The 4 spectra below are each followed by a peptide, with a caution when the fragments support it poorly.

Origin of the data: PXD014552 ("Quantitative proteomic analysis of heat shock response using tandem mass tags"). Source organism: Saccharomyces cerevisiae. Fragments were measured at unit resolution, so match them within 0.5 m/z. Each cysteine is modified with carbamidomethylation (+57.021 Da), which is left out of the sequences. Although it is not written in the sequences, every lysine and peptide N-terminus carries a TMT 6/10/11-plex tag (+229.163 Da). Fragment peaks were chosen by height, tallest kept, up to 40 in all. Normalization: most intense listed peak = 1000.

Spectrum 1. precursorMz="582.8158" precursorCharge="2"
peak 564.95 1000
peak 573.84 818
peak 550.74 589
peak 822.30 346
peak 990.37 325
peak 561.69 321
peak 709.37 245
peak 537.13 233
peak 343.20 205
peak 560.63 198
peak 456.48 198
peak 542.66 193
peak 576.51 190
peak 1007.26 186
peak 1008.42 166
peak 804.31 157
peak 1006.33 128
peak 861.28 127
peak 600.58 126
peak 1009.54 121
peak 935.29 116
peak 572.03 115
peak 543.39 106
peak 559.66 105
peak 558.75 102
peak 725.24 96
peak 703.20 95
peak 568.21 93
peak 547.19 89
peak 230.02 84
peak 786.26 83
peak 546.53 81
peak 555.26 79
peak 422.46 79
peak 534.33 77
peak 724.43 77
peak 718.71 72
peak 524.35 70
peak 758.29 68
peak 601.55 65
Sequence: LISCTGER (near certain, 99%)
Formula: C45[13C]4H86N13[15N]O16S
Monoisotopic mass: 1163.6171 Da
Precursor mass error: -0.1 ppm
Backbone bonds with an ion: 7 of 7
Peak labels: 573.84 = precursor-H2O++, 822.30 = y7, 990.37 = b7, 709.37 = y6, 343.20 = b1, 456.48 = b2, 804.31 = b5, 861.28 = b6, 543.39 = b3, 703.20 = b4, 786.26 = b5-H2O

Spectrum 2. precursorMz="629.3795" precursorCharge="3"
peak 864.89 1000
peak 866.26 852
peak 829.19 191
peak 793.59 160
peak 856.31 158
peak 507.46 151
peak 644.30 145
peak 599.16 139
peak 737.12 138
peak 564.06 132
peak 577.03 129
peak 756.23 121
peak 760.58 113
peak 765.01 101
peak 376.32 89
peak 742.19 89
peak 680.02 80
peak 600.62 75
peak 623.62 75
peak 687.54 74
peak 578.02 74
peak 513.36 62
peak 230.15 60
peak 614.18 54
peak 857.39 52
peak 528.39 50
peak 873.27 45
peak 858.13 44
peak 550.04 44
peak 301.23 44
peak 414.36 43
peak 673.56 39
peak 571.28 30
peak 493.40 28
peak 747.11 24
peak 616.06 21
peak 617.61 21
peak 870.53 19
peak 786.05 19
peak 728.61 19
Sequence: ALNAGKICSHK (near certain, 99%)
Formula: C74[13C]12H147N20[15N]3O21S
Monoisotopic mass: 1885.1176 Da
Precursor mass error: -0.5 ppm
Backbone bonds with an ion: 9 of 10
Peak labels: 793.59 = y10++, 507.46 = b6++, 644.30 = b8++ or y7++, 599.16 = b4, 737.12 = y9++, 564.06 = b7++, 756.23 = b10++, 760.58 = y4, 376.32 = y1, 680.02 = y8++, 623.62 = precursor-H2O+++, 687.54 = b9++, 513.36 = y2, 528.39 = b3, 301.23 = b1, 414.36 = b2, 747.11 = b10-H2O++, 616.06 = y6++

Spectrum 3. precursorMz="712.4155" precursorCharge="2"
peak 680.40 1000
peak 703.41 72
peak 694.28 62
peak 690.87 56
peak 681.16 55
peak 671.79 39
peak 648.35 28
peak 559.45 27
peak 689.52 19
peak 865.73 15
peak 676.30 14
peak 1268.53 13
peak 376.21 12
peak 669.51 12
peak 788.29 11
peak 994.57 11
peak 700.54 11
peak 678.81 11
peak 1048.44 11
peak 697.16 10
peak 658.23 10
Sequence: no reliable match

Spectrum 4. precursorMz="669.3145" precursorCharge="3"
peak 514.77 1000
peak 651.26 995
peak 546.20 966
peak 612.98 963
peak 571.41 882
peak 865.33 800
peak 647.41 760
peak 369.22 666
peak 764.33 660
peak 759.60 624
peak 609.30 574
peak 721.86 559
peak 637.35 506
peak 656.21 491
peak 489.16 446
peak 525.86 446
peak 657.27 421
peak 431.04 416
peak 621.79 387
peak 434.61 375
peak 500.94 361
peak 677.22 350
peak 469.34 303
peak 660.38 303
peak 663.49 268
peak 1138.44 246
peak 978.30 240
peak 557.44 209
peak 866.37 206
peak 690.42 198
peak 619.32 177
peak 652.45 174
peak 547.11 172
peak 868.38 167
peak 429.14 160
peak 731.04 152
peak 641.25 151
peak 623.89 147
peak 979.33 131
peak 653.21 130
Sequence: ELHQMCLTSMGPCGR (near certain, 99%)
Formula: C78[13C]4H137N24[15N]O25S4
Monoisotopic mass: 2004.9205 Da
Precursor mass error: +0.6 ppm
Backbone bonds with an ion: 9 of 14
Peak labels: 514.77 = b6++, 546.20 = y5, 571.41 = b7++, 865.33 = y8, 369.22 = b4++, 764.33 = y7, 759.60 = b11++, 609.30 = b3, 489.16 = y4, 621.79 = b8++, 434.61 = b5++, 677.22 = y6, 663.49 = precursor-H2O+++, 1138.44 = y10, 978.30 = y9, 866.37 = y8 isotope, 690.42 = y12-H2O++, 547.11 = y5 isotope, 868.38 = b5, 731.04 = b10++, 979.33 = y9 isotope